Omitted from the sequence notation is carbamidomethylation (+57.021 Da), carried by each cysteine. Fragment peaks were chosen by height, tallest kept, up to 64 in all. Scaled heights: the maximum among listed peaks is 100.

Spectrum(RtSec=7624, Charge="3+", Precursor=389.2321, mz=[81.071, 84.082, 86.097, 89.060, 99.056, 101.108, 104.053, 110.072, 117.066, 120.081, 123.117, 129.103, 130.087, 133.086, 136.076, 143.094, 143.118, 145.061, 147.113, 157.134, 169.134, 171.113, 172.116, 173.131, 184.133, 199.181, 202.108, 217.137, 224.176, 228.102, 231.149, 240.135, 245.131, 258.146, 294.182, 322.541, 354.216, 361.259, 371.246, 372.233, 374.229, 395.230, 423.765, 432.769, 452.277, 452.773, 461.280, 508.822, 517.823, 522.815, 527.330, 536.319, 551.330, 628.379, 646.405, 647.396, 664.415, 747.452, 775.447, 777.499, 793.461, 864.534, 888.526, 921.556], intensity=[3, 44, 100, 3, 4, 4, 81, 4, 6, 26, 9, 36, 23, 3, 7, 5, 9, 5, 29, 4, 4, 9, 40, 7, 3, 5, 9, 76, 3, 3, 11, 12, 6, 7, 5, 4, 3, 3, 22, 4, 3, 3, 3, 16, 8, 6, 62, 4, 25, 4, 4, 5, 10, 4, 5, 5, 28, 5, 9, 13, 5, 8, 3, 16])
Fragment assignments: 147.113 [y1], 294.182 [y2], 395.230 [y3], 551.330 [y4], 664.415 [y5], 777.499 [y6], 864.534 [y7], 432.769 [y7 2+], 921.556 [y8], 461.280 [y8 2+], 517.823 [y9 2+], 245.131 [b2], 129.103 [y1-H2O], 130.087 [y1-NH3], 646.405 [y5-H2O], 423.765 [y7-H2O 2+], 452.277 [y8-H2O 2+], 508.822 [y9-H2O 2+], 217.137 [a2], 117.066 [internal-GS-CO], 143.118 [internal-LG-CO], 145.061 [internal-GS], 171.113 [internal-LG], 240.135 [internal-LGS-H2O], 258.146 [internal-LGS], 84.082 [imm. K-NH3], 86.097 [imm. L/I], 101.108 [imm. K], 104.053 [imm. M], 120.081 [imm. F]
Peptide: MLGSLLRTFK (confidence 0.99)
Chemical formula: C53H92N14O13S
Mass error: +4.8 ppm
Explained intensity: 76%
Protein match: Small ribosomal subunit protein uS14m (MRPS14, O60783)
Protein's organism: Homo sapiens
Residues the ladder does not order: none

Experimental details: Organism: Homo sapiens. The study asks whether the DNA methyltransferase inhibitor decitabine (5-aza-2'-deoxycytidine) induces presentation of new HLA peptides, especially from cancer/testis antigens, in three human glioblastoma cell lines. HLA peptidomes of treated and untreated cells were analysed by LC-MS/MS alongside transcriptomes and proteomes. Conditions of this sample: material: glioblastoma cell line cells. Precursors were fragmented using HCD.